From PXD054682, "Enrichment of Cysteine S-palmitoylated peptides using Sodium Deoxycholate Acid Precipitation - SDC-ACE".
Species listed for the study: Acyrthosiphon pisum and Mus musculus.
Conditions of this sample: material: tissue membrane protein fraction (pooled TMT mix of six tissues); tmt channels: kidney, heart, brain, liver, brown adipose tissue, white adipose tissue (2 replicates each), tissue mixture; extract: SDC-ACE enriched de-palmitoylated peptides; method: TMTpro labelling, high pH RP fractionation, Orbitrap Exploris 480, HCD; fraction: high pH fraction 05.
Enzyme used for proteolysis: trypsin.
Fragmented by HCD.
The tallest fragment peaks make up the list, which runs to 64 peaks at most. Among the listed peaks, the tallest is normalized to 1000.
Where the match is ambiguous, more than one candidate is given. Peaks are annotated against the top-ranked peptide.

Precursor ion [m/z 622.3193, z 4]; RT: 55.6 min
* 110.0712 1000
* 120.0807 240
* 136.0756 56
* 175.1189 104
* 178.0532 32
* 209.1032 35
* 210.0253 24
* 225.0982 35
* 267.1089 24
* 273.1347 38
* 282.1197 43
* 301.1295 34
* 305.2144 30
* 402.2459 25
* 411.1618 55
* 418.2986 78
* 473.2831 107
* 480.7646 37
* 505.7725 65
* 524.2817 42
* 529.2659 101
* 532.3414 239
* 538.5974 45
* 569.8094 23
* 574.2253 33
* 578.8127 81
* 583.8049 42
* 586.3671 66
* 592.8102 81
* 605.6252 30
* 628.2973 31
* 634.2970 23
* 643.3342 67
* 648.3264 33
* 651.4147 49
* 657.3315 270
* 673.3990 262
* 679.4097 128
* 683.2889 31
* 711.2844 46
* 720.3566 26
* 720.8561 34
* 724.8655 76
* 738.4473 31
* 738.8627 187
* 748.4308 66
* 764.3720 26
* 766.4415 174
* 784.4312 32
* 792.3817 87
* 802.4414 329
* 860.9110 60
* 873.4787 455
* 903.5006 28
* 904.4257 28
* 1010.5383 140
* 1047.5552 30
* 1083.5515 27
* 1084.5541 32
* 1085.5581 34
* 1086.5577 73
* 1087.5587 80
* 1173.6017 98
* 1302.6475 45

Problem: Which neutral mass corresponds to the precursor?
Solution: The m/z less the proton mass (1.00728), all multiplied by 4, is 2485.248 Da.

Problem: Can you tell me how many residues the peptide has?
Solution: 19 residues.

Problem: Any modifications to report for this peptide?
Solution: Yes, specifically a TMTpro tag on the N-terminus.

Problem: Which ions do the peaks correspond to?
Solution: y1+ +R 175.12 | y3+ +NI 402.25 | y4+ +A 473.28 | y5+ +I 586.37 | y6+ +S 673.40 | y7+ +E 802.44 | y8+ +A 873.48 | y9+ +H 1010.54 | y9++ 505.77 | y10+ +Y 1173.60 | y11+ +E 1302.65 | y12++ +H 720.36 | y14++ +GS 792.38 | y15++ +H 860.91 | y16++ +S 904.43 | b1+ +[TMTpro]-L 418.30 | b2+ +N 532.34 | b3+ +F 679.41 | b4+ +S 766.44 | b5+ +H 903.50 | b6++ +G 480.76 | b7+ +S 1047.56 | b7++ 524.28 | b8++ +H 592.81 | b9++ +E 657.33 | b10++ +Y 738.86 | b11+++ +H 538.60 | b14+++ +AES 634.30 | y7-H2O+ 784.43 | b4-H2O+ 748.43 | b8-H2O++ 583.80 | b9-H2O++ 648.33 | a3+ 651.41 | a4+ 738.45 | internal-HA 209.10 | internal-SH 225.10 | internal-HE 267.11 | internal-YH-CO 273.13 | internal-SHG 282.12 | internal-YH 301.13 | internal-GSHE 411.16 | imm H 110.07 | imm F 120.08 | imm Y 136.08 | whole tag 305.21 | y12++ iso1 720.86

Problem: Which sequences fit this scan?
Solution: [TMTpro]-LNFSHGSHEYHAESIANIR (high)

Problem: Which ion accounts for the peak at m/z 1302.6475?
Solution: At m/z 1302.6475: y11+, corresponding to the last 11 residues (EYHAESIANIR), charge 1+.

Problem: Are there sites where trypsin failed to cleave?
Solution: None.